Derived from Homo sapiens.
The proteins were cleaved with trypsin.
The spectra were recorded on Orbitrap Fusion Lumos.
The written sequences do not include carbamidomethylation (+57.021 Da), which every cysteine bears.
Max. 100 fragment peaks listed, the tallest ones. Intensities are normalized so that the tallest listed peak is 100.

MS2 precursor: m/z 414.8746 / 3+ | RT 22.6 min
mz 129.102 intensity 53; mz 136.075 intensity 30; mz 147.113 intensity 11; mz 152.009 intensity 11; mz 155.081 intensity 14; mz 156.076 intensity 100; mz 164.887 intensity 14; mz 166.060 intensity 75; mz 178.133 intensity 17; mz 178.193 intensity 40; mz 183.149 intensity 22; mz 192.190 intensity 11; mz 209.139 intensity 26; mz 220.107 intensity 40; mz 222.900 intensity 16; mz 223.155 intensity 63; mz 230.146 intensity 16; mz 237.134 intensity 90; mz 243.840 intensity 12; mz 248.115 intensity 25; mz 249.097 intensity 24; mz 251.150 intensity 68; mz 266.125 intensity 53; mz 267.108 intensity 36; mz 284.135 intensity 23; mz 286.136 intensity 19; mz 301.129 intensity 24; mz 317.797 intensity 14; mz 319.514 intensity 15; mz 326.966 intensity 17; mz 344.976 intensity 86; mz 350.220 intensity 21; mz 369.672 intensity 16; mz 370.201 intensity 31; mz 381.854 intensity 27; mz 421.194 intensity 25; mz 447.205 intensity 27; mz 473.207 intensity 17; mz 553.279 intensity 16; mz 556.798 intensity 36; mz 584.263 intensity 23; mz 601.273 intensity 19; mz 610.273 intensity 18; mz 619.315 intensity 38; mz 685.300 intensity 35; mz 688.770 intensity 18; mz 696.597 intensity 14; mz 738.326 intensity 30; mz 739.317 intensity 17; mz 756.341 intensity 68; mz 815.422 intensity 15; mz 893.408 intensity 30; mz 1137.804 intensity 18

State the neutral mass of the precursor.
1241.602 Da, from (m/z − 1.00728) × 3.

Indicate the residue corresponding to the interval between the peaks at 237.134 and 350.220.
Measured gap 113.086 versus residue mass 113.084: a match to leucine or isoleucine (L/I).

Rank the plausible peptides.
VHIHATYHQH (99%)

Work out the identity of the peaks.
156.076	y1+
237.134	b2+
756.341	y6+
266.125	y2-H2O+
267.108	y2-NH3+
685.300	y5+
738.326	y6-H2O+
136.075	immonium Y
893.408	y7+
447.205	y7++
381.854	y9+++
209.139	a2+
421.194	y3+
284.135	y2+
584.263	y4+
350.220	b3+
739.317	y6-NH3+
369.672	y6-H2O++